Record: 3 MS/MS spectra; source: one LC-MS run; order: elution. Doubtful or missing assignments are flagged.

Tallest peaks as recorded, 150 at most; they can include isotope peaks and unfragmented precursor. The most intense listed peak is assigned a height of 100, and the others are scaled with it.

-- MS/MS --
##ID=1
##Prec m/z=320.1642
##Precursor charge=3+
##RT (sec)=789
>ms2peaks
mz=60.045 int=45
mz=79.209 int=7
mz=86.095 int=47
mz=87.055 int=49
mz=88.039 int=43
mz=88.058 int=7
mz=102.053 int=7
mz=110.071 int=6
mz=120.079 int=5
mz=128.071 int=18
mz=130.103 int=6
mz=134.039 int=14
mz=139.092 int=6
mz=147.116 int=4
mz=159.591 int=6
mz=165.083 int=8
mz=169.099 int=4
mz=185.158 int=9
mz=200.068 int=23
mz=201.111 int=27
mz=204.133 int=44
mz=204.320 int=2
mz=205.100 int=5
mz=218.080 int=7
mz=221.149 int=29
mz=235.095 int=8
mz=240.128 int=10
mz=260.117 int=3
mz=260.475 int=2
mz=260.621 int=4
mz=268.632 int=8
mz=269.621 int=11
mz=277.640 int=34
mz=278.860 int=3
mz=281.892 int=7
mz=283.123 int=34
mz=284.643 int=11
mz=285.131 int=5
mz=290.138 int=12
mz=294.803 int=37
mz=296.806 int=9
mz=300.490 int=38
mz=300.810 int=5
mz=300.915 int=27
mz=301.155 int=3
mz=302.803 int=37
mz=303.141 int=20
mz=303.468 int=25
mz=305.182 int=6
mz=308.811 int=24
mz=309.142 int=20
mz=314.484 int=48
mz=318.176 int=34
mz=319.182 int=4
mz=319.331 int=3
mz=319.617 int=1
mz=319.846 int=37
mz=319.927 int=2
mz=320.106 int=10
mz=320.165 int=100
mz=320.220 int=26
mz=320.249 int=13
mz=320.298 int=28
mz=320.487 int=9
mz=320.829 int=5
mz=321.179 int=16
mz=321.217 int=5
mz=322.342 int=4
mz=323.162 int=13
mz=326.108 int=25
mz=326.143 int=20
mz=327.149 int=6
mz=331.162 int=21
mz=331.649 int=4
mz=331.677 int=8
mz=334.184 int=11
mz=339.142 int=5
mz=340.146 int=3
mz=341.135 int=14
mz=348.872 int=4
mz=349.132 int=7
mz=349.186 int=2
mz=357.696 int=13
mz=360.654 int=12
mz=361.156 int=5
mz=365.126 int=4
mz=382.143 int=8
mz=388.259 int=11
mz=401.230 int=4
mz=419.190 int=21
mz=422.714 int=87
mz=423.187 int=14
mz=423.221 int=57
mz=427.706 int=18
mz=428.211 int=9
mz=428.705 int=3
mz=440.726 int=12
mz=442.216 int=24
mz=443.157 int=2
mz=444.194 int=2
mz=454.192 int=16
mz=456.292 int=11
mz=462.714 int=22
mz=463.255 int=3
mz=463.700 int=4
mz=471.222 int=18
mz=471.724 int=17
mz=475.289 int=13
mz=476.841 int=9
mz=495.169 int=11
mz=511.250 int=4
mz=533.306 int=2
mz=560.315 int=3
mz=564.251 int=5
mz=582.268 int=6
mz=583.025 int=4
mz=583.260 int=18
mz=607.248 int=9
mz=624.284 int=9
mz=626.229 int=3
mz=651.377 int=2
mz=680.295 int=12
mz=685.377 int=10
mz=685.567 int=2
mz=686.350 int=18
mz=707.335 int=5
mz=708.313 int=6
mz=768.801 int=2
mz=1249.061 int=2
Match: NFHELNGK, 75%
Peak assignments: 204.133 [y2 +GK] | 318.176 [y3 +N] | 159.591 [y3^2] | 560.315 [y5 +EL] | 349.186 [y6^2 +H] | 422.714 [y7^2 +F] | 301.155 [y3-NH3] | 382.143 [b3-NH3] | 624.284 [b5-NH3] | 87.055 [a1] | 314.484 [precursor-NH3^3] | 86.095 [L/I immonium] | 110.071 [H immonium] | 120.079 [F immonium] | 88.058 [a1+i] | 319.182 [y3+i]

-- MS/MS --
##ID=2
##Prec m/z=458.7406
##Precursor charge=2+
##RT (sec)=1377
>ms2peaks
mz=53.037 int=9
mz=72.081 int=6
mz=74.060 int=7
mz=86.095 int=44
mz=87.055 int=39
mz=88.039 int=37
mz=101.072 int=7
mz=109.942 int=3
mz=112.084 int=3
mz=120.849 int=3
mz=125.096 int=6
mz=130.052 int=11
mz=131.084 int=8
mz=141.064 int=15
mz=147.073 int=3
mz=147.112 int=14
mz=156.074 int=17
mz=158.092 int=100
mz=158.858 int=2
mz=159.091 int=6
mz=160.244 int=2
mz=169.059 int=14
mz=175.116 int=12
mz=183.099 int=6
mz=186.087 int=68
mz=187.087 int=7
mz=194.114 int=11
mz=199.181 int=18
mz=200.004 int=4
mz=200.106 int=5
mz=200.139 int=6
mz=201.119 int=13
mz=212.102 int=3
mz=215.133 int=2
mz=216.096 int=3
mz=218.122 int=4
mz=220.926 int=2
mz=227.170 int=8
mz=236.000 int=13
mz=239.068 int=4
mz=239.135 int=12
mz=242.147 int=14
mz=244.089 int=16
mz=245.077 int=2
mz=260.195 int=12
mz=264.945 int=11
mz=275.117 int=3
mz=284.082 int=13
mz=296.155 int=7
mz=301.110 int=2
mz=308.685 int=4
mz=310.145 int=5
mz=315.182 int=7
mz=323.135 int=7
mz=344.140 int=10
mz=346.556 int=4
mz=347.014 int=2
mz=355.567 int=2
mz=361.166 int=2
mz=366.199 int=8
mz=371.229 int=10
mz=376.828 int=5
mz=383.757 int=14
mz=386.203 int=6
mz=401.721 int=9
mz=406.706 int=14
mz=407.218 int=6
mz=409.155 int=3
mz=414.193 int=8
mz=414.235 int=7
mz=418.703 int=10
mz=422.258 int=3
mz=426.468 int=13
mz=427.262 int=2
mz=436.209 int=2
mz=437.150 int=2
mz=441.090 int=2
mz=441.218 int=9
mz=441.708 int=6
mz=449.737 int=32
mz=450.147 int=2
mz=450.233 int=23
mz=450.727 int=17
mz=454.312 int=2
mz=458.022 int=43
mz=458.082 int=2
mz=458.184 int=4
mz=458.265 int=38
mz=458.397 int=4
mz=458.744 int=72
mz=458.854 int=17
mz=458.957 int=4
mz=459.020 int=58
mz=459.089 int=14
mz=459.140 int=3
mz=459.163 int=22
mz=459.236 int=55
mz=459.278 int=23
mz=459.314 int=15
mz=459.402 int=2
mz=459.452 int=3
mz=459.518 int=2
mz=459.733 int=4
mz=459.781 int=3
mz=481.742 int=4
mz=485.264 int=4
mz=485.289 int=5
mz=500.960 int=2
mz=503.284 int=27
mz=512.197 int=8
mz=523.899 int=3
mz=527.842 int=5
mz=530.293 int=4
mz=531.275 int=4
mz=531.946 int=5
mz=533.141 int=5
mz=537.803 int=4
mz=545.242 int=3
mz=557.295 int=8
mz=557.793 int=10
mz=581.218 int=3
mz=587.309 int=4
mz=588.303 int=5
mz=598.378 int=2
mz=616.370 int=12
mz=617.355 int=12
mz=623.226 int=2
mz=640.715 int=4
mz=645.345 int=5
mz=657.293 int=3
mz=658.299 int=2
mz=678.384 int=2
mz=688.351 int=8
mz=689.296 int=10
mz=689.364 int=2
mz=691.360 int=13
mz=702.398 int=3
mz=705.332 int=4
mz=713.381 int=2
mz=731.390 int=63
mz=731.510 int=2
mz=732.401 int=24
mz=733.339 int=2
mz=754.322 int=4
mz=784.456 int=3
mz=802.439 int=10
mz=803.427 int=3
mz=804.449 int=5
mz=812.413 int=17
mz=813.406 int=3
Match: NADLDQIK, 99%
Backbone bonds with an ion: 6 of 7
Peak assignments: 147.112 [y1 +K] | 260.195 [y2 +I] | 503.284 [y4 +DQ] | 616.370 [y5 +L] | 308.685 [y5^2] | 731.390 [y6 +D] | 366.199 [y6^2] | 802.439 [y7 +A] | 401.721 [y7^2] | 186.087 [b2 +NA] | 301.110 [b3 +D] | 414.193 [b4 +L] | 657.293 [b6 +DQ] | 371.229 [y3-NH3] | 485.264 [y4-H2O] | 713.381 [y6-H2O] | 169.059 [b2-NH3] | 284.082 [b3-NH3] | 512.197 [b5-NH3] | 87.055 [a1] | 158.092 [a2] | 386.203 [a4] | 449.737 [precursor-H2O^2] | 450.233 [precursor-NH3^2] | 86.095 [L/I immonium] | 88.039 [D immonium] | 101.072 [Q immonium] | 658.299 [b6+i]

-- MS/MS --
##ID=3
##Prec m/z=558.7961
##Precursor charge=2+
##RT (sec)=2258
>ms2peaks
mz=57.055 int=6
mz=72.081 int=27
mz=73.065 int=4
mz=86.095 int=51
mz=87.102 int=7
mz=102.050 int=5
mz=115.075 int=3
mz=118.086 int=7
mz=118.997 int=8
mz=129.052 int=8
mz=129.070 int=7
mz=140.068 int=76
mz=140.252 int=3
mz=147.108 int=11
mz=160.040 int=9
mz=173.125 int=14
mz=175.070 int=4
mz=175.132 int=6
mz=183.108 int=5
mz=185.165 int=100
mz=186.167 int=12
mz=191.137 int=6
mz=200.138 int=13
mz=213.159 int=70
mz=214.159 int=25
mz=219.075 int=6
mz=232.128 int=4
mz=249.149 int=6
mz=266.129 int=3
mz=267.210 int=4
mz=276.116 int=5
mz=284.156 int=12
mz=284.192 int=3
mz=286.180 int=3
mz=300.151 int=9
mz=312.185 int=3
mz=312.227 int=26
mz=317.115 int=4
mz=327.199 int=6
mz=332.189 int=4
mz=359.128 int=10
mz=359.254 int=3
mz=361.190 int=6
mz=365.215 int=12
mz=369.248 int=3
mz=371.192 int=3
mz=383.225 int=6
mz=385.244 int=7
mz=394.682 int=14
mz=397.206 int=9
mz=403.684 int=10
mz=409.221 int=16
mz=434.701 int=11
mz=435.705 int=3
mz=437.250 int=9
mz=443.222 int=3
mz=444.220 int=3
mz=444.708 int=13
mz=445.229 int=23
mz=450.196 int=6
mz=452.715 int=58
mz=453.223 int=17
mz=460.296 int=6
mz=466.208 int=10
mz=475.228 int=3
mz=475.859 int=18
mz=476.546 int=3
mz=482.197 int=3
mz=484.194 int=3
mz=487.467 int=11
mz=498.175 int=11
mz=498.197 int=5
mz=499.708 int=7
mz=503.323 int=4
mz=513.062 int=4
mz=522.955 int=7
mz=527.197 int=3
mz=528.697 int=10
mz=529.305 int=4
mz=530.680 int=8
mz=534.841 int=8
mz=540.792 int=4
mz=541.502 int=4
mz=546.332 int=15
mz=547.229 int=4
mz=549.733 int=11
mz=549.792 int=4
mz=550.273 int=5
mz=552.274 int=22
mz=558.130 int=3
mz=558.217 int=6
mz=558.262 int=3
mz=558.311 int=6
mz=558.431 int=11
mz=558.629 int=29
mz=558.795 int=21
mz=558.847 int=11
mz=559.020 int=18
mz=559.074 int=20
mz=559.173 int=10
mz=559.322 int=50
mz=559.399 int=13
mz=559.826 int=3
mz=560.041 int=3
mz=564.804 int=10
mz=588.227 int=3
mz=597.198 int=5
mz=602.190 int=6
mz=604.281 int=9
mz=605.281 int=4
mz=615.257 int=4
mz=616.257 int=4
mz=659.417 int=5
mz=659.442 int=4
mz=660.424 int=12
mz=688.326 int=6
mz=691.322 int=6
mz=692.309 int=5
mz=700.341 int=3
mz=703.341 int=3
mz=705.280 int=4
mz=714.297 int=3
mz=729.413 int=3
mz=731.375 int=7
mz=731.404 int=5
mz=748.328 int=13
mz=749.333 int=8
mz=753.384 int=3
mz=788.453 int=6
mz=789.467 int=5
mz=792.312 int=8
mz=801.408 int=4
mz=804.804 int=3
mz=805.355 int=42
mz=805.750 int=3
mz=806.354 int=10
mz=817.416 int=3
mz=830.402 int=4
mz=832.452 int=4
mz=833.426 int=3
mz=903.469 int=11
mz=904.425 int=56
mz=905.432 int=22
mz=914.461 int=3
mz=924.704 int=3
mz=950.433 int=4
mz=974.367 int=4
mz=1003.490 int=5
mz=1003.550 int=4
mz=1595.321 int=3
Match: IVVGGSENWR, 99%
Backbone bonds with an ion: 5 of 9
Peak assignments: 604.281 [y4] | 748.328 [y6 +GS] | 805.355 [y7 +G] | 904.425 [y8 +V] | 452.715 [y8^2] | 1003.490 [y9 +V] | 213.159 [b2 +IV] | 312.227 [b3 +V] | 369.248 [b4 +G] | 185.165 [a2] | 549.792 [precursor-H2O^2] | 550.273 [precursor-NH3^2] | 558.795 [precursor^2] | 72.081 [V immonium] | 86.095 [L/I immonium] | 186.167 [a2+i] | 605.281 [y4+i] | 749.333 [y6+i] | 806.354 [y7+i] | 905.432 [y8+i]

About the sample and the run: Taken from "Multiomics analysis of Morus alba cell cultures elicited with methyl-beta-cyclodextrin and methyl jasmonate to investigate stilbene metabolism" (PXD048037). Organism of origin: Morus alba. Experimental condition: material: suspension culture cells; extract: total protein, phenol extraction, tryptic digest. Protein cleavage by trypsin. Precursors were fragmented using CID; instrument: 6550 iFunnel Q-TOF LC/MS.